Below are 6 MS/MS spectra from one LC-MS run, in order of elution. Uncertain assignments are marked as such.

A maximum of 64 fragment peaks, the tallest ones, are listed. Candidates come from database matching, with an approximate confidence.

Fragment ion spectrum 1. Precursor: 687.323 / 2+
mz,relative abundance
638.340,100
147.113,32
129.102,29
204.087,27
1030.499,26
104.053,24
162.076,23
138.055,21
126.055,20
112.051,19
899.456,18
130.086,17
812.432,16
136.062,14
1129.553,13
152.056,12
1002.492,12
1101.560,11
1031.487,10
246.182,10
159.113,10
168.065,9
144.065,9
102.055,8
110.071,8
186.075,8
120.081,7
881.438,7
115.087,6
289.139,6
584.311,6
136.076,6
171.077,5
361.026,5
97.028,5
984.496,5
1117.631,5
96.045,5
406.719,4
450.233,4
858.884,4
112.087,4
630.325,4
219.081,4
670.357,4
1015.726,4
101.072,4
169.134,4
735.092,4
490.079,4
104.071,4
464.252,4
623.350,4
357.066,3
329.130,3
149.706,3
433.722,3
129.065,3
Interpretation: unknown

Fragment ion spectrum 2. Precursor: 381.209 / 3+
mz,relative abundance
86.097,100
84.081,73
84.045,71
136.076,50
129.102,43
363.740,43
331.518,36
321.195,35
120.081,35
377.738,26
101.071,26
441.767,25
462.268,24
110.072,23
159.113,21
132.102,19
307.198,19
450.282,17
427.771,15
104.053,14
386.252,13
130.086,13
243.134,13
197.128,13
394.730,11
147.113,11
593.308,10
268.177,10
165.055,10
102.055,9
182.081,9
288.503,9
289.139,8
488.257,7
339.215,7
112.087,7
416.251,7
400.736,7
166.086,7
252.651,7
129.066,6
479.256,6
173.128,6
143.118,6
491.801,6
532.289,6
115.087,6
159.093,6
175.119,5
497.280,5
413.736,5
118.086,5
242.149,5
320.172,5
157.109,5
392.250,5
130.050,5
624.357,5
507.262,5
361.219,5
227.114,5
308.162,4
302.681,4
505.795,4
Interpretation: KRYTMSRSL
How sure: very high
Chemical formula: C48H84N16O14S
Peak identities: 132.102 -> y1, 462.268 -> y4, 593.308 -> y5, 507.262 -> y8++, 268.177 -> b2-NH3, 532.289 -> b4-NH3, 84.081 -> imm(K-NH3), 86.097 -> imm(L/I), 104.053 -> imm(M), 112.087 -> imm(R-NH3), 136.076 -> imm(Y)

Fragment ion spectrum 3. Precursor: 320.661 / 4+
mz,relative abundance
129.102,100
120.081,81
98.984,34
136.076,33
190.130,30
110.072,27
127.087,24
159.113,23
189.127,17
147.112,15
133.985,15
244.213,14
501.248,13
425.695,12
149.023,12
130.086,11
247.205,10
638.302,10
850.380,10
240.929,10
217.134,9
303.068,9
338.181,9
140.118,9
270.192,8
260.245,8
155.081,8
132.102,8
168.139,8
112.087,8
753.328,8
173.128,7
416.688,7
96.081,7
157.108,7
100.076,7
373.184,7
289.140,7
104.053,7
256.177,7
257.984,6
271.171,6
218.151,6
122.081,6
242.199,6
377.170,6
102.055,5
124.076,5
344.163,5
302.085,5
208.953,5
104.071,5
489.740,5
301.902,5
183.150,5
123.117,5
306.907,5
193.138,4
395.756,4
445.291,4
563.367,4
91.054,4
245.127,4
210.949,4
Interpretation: GPFKPDHYRY
How sure: very high
Chemical formula: C61H82N16O15
Peak identities: 338.181 -> y2, 501.248 -> y3, 638.302 -> y4, 753.328 -> y5, 377.170 -> y5++, 850.380 -> y6, 425.695 -> y6++, 489.740 -> y7++, 155.081 -> b2, 416.688 -> y6-H2O++, 127.087 -> a2, 110.072 -> imm(H), 112.087 -> imm(R-NH3), 120.081 -> imm(F), 136.076 -> imm(Y)

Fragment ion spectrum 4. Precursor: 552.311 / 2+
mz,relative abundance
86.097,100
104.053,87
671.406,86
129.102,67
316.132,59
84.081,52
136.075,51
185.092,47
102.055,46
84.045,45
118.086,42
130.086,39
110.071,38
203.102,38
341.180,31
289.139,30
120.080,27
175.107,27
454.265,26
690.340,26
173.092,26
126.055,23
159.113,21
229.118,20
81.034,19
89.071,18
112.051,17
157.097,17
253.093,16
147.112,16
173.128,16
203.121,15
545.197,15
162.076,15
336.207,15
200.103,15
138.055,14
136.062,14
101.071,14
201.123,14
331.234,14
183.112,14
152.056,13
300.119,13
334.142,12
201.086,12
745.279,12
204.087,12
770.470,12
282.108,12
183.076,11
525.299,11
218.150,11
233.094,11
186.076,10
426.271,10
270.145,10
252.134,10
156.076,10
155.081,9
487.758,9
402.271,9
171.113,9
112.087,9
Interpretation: TTMVPTAALAK
How sure: very high
Chemical formula: C48H86N12O15S
Peak identities: 147.112 -> y1, 218.150 -> y2, 331.234 -> y3, 402.271 -> y4, 671.406 -> y7, 336.207 -> y7++, 770.470 -> y8, 203.102 -> b2, 334.142 -> b3, 129.102 -> y1-H2O, 130.086 -> y1-NH3, 201.123 -> y2-NH3, 185.092 -> b2-H2O, 316.132 -> b3-H2O, 175.107 -> a2, 252.134 -> int PTA-H2O, 270.145 -> int PTA, 341.180 -> int PTAA, 454.265 -> int PTAAL, 525.299 -> int PTAALA, 84.081 -> imm(K-NH3), 86.097 -> imm(L/I), 104.053 -> imm(M)

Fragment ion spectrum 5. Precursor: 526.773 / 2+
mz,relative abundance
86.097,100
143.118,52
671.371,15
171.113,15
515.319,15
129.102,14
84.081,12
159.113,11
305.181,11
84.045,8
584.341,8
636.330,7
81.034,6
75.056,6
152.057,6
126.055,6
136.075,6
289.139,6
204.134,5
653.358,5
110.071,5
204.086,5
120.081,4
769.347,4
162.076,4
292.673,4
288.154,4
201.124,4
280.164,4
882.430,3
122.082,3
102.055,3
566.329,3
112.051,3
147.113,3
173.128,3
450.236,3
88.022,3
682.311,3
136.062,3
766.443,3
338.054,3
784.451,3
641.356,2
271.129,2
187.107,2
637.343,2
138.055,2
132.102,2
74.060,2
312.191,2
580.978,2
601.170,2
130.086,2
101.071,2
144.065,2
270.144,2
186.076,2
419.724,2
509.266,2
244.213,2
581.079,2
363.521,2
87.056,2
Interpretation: no confident match

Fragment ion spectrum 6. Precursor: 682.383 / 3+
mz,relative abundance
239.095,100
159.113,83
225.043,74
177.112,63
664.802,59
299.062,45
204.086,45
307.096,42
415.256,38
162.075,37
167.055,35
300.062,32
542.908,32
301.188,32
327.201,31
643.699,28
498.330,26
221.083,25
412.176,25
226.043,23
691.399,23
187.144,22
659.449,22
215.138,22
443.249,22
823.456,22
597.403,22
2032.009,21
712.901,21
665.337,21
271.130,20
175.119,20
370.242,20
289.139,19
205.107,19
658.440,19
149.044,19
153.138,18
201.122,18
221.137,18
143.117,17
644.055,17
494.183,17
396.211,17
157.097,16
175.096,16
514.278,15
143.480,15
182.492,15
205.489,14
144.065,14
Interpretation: no reliable match

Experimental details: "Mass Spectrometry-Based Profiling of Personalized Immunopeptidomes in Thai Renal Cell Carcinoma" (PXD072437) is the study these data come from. The sample originates from Homo sapiens. Tissue pulverised and lysed; HLA class I complexes immunopurified with W6/32 antibody on Protein G; peptides eluted in 10% acetic acid; offline RP-HPLC into 11 pooled fractions; nano LC-MS/MS on Q Exactive, label-free. The sample: material: kidney tumour tissue; clinical group: renal cell carcinoma; extract: HLA class I immunopeptides (W6/32 immunoprecipitation); fraction: 1. These are peptides measured without any protease digest. MS used: Q Exactive HF.